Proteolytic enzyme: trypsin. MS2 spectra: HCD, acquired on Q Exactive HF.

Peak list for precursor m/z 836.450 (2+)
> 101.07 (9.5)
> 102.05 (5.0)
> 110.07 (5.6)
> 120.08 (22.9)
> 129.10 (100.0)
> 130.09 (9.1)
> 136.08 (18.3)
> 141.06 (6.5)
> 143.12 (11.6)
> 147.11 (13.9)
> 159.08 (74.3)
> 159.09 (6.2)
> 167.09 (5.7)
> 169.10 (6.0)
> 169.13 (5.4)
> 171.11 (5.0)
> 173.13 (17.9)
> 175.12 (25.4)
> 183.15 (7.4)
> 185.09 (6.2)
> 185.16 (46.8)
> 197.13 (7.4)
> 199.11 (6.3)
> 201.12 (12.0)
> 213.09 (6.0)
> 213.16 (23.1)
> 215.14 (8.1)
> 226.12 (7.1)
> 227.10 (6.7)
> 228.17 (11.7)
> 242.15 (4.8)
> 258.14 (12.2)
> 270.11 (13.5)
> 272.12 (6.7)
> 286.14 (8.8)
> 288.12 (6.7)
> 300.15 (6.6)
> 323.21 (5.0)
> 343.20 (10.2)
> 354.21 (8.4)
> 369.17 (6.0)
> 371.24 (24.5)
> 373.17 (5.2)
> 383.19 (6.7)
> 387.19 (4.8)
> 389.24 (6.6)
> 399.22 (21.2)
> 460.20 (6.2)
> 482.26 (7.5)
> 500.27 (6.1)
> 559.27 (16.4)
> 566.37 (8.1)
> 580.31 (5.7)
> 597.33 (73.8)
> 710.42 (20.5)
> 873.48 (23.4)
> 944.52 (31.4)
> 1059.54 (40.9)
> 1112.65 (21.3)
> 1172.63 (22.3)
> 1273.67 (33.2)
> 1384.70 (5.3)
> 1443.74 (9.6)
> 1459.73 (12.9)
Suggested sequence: LVE(+57.02)TLDAYIPEPVR
Estimated probability: 50%
Other possibilities: (+57.02)-LVETLDAYIPEPVR [35%]
Neutral mass: 1670.885 Da
Interpreted peaks (top candidate): 102.05 (imm(E)), 136.08 (imm(Y)), 169.13 (internal PV-CO), 175.12 (y1), 185.16 (a2), 197.13 (internal PV), 199.11 (internal PE-CO), 213.16 (b2), 215.14 (internal TL), 227.10 (internal PE), 258.14 (internal VE(+57.02)-CO), 270.11 (internal E(+57.02)T-H2O), 286.14 (internal VE(+57.02)), 288.12 (internal E(+57.02)T), 300.15 (internal LDA), 354.21 (y3-NH3), 369.17 (internal VE(+57.02)T-H2O), 371.24 (y3), 387.19 (internal VE(+57.02)T), 399.22 (b3), 482.26 (b4-H2O), 500.27 (b4), 580.31 (y5-NH3), 597.33 (y5), 710.42 (y6), 873.48 (y7), 944.52 (y8), 1059.54 (y9), 1273.67 (y11), 1459.73 (y12)